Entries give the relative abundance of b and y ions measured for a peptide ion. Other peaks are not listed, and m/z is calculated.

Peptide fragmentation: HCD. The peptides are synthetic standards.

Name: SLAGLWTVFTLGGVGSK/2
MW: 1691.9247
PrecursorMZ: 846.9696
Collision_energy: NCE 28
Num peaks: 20
147.113 4 y1
201.123 29 b2
234.145 4 y2
272.160 16 b3
291.166 19 y3
329.182 34 b4
390.235 4 y4
442.266 19 b5
447.256 11 y5
504.278 35 y6
617.362 22 y7
628.345 15 b6
718.409 24 y8
729.393 5 b7
865.478 73 y9
964.546 46 y10
1065.594 100 y11
1251.673 87 y12
1364.757 6 y13
1421.779 14 y14

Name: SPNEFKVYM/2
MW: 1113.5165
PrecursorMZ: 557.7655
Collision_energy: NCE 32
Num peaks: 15
150.058 94 y1
185.092 56 b2
299.135 15 b3
313.122 100 y2
428.178 52 b4
483.240 6 b8²⁺
514.250 72 y8²⁺
540.285 25 y4
575.246 32 b5
687.353 39 y5
703.341 25 b6
802.409 59 b7
816.396 22 y6
930.439 45 y7
965.473 15 b8

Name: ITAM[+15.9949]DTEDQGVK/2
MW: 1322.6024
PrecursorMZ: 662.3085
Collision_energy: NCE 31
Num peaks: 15
147.113 46 y1
215.139 46 b2
286.176 10 b3
303.203 18 y3
431.261 28 y4
519.724 32 y9²⁺
546.288 22 y5
555.243 26 y10²⁺
605.766 20 y11²⁺
675.331 26 y6
776.378 40 y7
891.405 100 y8
1038.441 46 y9
1109.478 46 y10
1210.526 34 y11

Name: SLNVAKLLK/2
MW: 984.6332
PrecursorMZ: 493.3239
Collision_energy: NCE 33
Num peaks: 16
147.113 29 y1
201.123 53 b2
260.197 14 y2
315.166 32 b3
336.244 3 y6²⁺
373.281 19 y3
393.266 24 y7²⁺
414.235 8 b4
449.808 13 y8²⁺
501.376 18 y4
572.413 69 y5
613.367 2 b6
671.481 39 y6
726.451 13 b7
785.524 100 y7
839.535 4 b8

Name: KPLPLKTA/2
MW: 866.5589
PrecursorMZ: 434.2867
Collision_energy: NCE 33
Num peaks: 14
191.103 50 y2
226.155 15 b2
265.171 7 y5²⁺
319.198 24 y3
339.239 100 b3
370.239 3 y7²⁺
389.763 8 b7²⁺
432.282 5 y4
436.292 6 b4
529.334 80 y5
549.376 38 b5
642.419 15 y6
677.471 25 b6
739.471 20 y7

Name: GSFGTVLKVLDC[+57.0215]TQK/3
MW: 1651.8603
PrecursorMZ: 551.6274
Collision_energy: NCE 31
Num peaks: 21
145.061 19 b2
147.113 12 y1
275.171 7 y2
292.129 2 b3
349.151 3 b4
376.219 8 y3
496.266 17 y8²⁺
536.250 43 y4
552.808 24 y9²⁺
602.342 18 y10²⁺
651.277 44 y5
652.866 25 y11²⁺
662.351 2 b7
681.376 100 y12²⁺
754.911 46 y13²⁺
764.361 48 y6
790.446 1 b8
863.429 54 y7
889.514 6 b9
991.524 28 y8
1104.608 13 y9

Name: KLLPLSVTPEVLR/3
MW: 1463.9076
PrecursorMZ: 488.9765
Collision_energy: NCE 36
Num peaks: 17
175.119 12 y1
242.186 1 b2
288.203 3 y2
307.187 30 y5²⁺
355.270 12 b3
357.711 3 y6²⁺
387.271 19 y3
452.323 5 b4
516.314 24 y4
565.407 7 b5
613.367 100 y5
652.439 19 b6
714.414 17 y6
751.508 12 b7
813.483 3 y7
852.555 1 b8
900.515 4 y8